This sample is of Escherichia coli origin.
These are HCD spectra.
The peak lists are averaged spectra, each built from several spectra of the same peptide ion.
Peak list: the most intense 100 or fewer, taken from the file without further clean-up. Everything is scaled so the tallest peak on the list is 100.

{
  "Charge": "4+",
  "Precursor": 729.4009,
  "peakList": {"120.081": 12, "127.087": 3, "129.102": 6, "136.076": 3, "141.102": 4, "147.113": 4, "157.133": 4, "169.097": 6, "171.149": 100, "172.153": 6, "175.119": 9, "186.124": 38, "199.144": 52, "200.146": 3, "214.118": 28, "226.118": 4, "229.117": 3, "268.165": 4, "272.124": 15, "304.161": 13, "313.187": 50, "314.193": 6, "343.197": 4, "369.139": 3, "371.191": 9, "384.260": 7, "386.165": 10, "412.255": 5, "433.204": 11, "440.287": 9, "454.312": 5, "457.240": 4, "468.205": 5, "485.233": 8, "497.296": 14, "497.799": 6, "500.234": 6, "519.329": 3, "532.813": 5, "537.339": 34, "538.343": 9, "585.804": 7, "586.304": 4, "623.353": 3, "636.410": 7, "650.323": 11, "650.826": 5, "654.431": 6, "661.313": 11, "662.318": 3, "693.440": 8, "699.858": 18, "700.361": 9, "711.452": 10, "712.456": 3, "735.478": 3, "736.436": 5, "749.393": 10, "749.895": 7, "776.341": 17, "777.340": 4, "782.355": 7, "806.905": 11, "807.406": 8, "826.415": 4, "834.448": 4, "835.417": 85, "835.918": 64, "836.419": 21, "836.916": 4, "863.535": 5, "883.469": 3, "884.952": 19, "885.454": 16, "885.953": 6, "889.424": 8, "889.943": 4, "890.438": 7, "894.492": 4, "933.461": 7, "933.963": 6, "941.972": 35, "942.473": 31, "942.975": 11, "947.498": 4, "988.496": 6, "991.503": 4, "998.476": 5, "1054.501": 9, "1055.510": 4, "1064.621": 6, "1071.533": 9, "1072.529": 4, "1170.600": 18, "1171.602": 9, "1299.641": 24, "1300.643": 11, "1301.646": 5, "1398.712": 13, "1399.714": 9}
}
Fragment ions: 147.113 is y1, 440.287 is y4, 537.339 is y5, 636.410 is y6, 735.478 is y7, 863.535 is y8, 454.312 is b4, 654.431 is b6, 711.452 is b7, 497.296 is b10++, 1064.621 is b11, 532.813 is b11++, 129.102 is y1-H2O, 120.081 is b2-NH3++, 693.440 is b7-H2O, 497.799 is b10++ isotope, 538.343 is y5 isotope, 712.456 is b7 isotope
Proposed peptide: RVVVSLGPQGALGVDSENC(cam)IQVVPPPVK (confidence 90%)
Modifications: carbamidomethylation on C19
Explained intensity: 13%
Backbone bonds with an ion: 11 of 27
From protein: ATP-dependent 6-phosphofructokinase isozyme 2 (pfkB, P06999)